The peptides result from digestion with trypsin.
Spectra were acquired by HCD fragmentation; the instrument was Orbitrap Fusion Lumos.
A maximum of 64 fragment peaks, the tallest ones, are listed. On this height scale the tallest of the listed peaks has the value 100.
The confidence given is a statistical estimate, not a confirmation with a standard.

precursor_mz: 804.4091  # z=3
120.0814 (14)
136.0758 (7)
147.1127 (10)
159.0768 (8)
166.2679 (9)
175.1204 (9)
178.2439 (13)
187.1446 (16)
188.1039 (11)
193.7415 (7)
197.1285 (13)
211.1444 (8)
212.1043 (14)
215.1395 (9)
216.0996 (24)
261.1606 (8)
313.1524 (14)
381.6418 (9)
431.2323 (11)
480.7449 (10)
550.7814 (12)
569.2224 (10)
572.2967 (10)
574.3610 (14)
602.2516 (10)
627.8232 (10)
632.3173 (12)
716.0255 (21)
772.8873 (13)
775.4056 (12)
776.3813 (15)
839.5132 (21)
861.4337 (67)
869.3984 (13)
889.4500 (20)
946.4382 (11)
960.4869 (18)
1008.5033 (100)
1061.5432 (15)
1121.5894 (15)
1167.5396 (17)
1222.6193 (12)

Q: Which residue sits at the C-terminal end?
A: Lysine, written K.

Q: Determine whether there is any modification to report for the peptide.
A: Yes, the following: oxidation on M6.

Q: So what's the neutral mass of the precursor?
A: Applying (m/z − 1.00728) × 3 yields 2410.205 Da.

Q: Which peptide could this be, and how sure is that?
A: NTLKDM[Oxidation]GIATGATIFGDDSNLIK [firm, 99%]

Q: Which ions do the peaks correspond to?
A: 120.0814 immonium F, 147.1127 y(1)+, 159.0768 int TG, 187.1446 y(3)++, 188.1039 a(2)+, 197.1285 int TL-H2O, 215.1395 int TL, 216.0996 b(2)+, 261.1606 int IF, 480.7449 b(9)++, 550.7814 b(11)-H2O++, 572.2967 b(5)+, 574.3610 y(5)+, 861.4337 y(8)+, 889.4500 b(8)+, 960.4869 b(9)+, 1008.5033 y(9)+, 1061.5432 b(10)+, 1121.5894 y(10)+, 1222.6193 y(11)+

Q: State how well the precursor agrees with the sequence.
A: The mass error is +0.2 ppm, as the calculated m/z is 804.4089.

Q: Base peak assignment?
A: Assignment for m/z 1008.5033: y(9)+, i.e. the last 9 residues (FGDDSNLIK), charge 1+.

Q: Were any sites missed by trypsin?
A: Yes: after K4 (1 in all).